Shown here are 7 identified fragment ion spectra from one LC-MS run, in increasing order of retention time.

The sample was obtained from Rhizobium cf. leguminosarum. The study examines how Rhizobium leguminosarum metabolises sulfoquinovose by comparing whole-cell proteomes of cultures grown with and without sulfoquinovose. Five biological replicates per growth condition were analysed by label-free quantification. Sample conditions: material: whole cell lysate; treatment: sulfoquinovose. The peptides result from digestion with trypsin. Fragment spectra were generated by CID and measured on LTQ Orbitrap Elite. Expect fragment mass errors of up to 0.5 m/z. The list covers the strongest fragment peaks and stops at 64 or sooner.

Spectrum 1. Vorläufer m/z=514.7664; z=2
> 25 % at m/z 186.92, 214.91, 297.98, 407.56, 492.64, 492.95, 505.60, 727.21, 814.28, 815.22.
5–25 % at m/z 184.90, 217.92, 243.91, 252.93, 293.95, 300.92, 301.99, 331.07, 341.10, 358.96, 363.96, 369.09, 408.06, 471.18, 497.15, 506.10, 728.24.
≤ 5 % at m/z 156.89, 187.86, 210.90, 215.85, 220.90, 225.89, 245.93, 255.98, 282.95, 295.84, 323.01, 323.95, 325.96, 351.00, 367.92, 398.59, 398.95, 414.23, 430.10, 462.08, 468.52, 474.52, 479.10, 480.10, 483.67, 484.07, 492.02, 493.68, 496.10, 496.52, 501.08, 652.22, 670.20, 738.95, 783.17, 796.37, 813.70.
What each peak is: 814.28 -> y_8+, 815.22 -> y_8+ M+1, 407.56 -> y_8++, 727.21 -> y_7+, 186.92 -> a_2+, 505.60 -> precursor-H2O++, 214.91 -> b_2+, 301.99 -> b_3+, 728.24 -> y_7+ M+1, 341.10 -> y_3-H2O+, 358.96 -> y_3+, 484.07 -> y_5-NH3+, 501.08 -> y_5+, 652.22 -> b_7-H2O+, 670.20 -> b_7+, 430.10 -> y_4+
Hits: {"TISPEAAPDK": 0.98}

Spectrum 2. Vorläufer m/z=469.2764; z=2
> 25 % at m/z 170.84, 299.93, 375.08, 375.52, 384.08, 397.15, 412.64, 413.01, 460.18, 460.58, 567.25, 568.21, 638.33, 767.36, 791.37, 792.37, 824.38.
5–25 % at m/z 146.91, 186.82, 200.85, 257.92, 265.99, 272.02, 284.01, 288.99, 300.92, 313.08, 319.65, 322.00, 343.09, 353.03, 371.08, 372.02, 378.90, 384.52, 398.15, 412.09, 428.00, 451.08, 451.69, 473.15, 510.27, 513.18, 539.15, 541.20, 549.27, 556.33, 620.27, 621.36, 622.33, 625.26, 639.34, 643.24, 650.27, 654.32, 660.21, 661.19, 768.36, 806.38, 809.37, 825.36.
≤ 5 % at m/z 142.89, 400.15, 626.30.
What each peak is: 412.64 -> y_8++, 567.25 -> y_5+, 638.33 -> y_6+, 460.18 -> precursor-H2O++, 824.38 -> y_8+, 791.37 -> b_8+, 767.36 -> y_7+, 568.21 -> y_5+ M+1, 384.08 -> y_7++, 299.93 -> b_3+, 792.37 -> b_8+ M+1, 397.15 -> y_3+, 371.08 -> b_4+, 639.34 -> y_6+ M+1, 825.36 -> y_8+ M+1, 768.36 -> y_7+ M+1, 284.01 -> y_2+, 654.32 -> b_7+, 510.27 -> y_4+, 272.02 -> a_3+, 549.27 -> y_5-H2O+, 541.20 -> b_6+, 265.99 -> y_2-H2O+, 806.38 -> y_8-H2O+, 146.91 -> y_1+, 343.09 -> a_4+, 372.02 -> b_4+ M+1, 398.15 -> y_3+ M+1, 513.18 -> a_6+, 353.03 -> b_4-H2O+, 428.00 -> b_5+, 319.65 -> y_6++, 142.89 -> a_2+, 400.15 -> a_5+
Hits: {"LGEAGLLHK": 0.99}

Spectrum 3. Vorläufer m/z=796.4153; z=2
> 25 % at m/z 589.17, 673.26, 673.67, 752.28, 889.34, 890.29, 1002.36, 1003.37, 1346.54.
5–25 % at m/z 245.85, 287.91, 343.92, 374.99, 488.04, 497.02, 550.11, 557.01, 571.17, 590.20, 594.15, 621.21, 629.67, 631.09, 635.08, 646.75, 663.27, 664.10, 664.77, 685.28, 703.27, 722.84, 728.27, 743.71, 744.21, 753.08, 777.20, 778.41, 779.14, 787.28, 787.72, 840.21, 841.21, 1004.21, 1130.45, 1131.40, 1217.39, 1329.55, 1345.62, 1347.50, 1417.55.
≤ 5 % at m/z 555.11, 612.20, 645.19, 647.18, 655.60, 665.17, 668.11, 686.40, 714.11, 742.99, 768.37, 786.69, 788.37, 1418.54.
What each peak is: 673.26 -> y_11++, 889.34 -> y_7+, 752.28 -> y_6+, 1003.37 -> b_8+, 1346.54 -> b_11+, 1002.36 -> y_8+, 890.29 -> y_7+ M+1, 589.17 -> y_5+, 1130.45 -> y_9+, 840.21 -> b_7+, 1345.62 -> y_11+, 787.28 -> precursor-H2O++, 703.27 -> b_6+, 1131.40 -> y_9+ M+1, 590.20 -> b_5+, 245.85 -> y_2+, 1347.50 -> b_11+ M+1, 841.21 -> b_7+ M+1, 722.84 -> y_12++, 1004.21 -> b_8+ M+1, 571.17 -> y_5-H2O+, 629.67 -> y_10++, 374.99 -> y_3+, 685.28 -> b_6-H2O+, 1217.39 -> b_10+, 1329.55 -> b_11-NH3+, 488.04 -> y_4+, 1417.55 -> b_12+, 1418.54 -> b_12+ M+1, 686.40 -> b_6-H2O+ M+1
Hits: {"FVSQQIHYTLEAR": 0.99}

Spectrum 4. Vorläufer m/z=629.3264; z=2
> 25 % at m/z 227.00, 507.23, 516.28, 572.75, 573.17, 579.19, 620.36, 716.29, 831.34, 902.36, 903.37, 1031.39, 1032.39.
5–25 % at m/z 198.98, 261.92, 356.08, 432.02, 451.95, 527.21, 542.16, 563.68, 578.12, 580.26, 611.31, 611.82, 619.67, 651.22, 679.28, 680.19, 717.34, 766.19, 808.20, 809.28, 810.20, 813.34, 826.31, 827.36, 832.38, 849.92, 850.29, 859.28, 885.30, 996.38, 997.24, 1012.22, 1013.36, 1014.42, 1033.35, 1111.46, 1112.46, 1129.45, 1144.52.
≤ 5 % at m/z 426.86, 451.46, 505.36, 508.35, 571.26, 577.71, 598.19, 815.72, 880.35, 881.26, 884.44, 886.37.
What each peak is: 1031.39 -> y_9+, 572.75 -> y_10++, 516.28 -> y_9++, 507.23 -> y_9-H2O++, 1032.39 -> y_9+ M+1, 902.36 -> y_8+, 903.37 -> y_8+ M+1, 831.34 -> y_7+, 716.29 -> y_6+, 579.19 -> y_5+, 620.36 -> precursor-H2O++, 227.00 -> b_2+, 198.98 -> a_2+, 1111.46 -> b_10+, 996.38 -> b_9+, 1112.46 -> b_10+ M+1, 432.02 -> y_4+, 1013.36 -> y_9-H2O+, 832.38 -> y_7+ M+1, 679.28 -> b_6+, 826.31 -> b_7+, 717.34 -> y_6+ M+1, 356.08 -> b_3+, 261.92 -> y_2+, 580.26 -> y_5+ M+1, 885.30 -> y_8-NH3+, 827.36 -> b_7+ M+1, 1144.52 -> y_10+, 563.68 -> y_10-H2O++, 651.22 -> a_6+, 542.16 -> b_5+, 997.24 -> b_9+ M+1, 813.34 -> y_7-H2O+, 884.44 -> y_8-H2O+, 886.37 -> y_8-NH3+ M+1
Hits: {"ILEADHFGLDK": 0.99}

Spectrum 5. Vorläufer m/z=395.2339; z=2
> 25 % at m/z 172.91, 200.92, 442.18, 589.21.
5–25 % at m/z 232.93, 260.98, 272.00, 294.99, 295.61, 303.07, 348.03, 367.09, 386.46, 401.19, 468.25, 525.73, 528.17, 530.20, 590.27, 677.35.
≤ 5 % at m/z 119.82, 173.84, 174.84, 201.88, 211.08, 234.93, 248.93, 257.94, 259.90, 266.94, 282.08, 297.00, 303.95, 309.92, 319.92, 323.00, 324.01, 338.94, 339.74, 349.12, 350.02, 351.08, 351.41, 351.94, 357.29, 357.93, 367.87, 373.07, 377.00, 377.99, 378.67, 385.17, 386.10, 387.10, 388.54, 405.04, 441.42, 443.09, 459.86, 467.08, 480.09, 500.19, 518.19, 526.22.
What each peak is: 589.21 -> y_5+, 172.91 -> a_2+, 200.92 -> b_2+, 442.18 -> y_4+, 294.99 -> y_5++, 348.03 -> b_3+, 590.27 -> y_5+ M+1, 367.09 -> y_3-H2O+, 272.00 -> y_2+, 518.19 -> b_5+, 386.10 -> precursor-H2O++, 385.17 -> y_3+, 405.04 -> b_4+, 443.09 -> y_4+ M+1
Hits: {"SLFGLPR": 0.99}

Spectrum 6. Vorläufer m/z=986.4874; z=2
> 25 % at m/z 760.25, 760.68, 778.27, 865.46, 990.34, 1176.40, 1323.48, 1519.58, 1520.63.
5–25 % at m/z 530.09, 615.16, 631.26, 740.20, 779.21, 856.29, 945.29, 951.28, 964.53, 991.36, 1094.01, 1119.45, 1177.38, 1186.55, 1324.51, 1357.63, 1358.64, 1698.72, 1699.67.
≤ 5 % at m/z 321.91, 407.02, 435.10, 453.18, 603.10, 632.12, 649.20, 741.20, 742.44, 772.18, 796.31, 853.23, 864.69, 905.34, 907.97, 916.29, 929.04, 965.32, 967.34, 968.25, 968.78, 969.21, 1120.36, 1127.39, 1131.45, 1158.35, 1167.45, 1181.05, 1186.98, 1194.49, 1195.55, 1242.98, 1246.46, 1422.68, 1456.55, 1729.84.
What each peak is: 865.46 -> y_15++, 1519.58 -> y_13+, 1323.48 -> y_11+, 760.68 -> y_13++, 1176.40 -> y_10+, 778.27 -> y_6+, 990.34 -> y_8+, 1520.63 -> y_13+ M+1, 615.16 -> y_5+, 1177.38 -> y_10+ M+1, 1324.51 -> y_11+ M+1, 631.26 -> b_6-H2O+, 1119.45 -> y_9+, 1357.63 -> b_12+, 991.36 -> y_8+ M+1, 1699.67 -> b_15+ M+1, 779.21 -> y_6+ M+1, 1698.72 -> b_15+, 964.53 -> b_9-H2O+, 1358.64 -> b_12+ M+1, 1194.49 -> b_11+, 649.20 -> b_6+, 796.31 -> b_7+, 632.12 -> b_6-H2O+ M+1, 1120.36 -> y_9+ M+1, 1195.55 -> b_11+ M+1, 453.18 -> b_4+, 1729.84 -> y_15+, 1422.68 -> y_12+, 435.10 -> b_4-H2O+, 1158.35 -> y_10-H2O+
Hits: {"ELPLPVFGEPDYPEDVR": 0.99}

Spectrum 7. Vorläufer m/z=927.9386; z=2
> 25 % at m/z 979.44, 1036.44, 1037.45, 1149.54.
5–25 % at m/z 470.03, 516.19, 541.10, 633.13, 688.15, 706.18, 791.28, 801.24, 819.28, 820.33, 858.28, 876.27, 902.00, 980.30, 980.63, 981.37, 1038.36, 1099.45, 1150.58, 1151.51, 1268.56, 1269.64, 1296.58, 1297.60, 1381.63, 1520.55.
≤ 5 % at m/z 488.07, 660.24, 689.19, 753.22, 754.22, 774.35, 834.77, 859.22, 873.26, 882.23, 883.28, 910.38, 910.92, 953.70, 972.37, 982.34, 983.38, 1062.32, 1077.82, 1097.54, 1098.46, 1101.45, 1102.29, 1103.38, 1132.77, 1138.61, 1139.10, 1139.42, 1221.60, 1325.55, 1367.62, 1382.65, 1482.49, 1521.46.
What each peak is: 1036.44 -> y_10+, 1037.45 -> y_10+ M+1, 979.44 -> y_9+, 1149.54 -> y_11+, 819.28 -> b_7+, 980.30 -> y_9+ M+1, 1296.58 -> y_12+, 1150.58 -> y_11+ M+1, 706.18 -> b_6+, 876.27 -> b_8+, 1297.60 -> y_12+ M+1, 688.15 -> b_6-H2O+, 820.33 -> b_7+ M+1, 541.10 -> b_5-H2O+, 858.28 -> b_8-H2O+, 801.24 -> b_7-H2O+, 1520.55 -> b_14+, 791.28 -> a_7+, 470.03 -> b_4-H2O+, 1367.62 -> y_13+, 753.22 -> y_7+, 488.07 -> b_4+, 1521.46 -> b_14+ M+1
Hits: {"EGWDAFIGPEGTFIGMK": 0.99}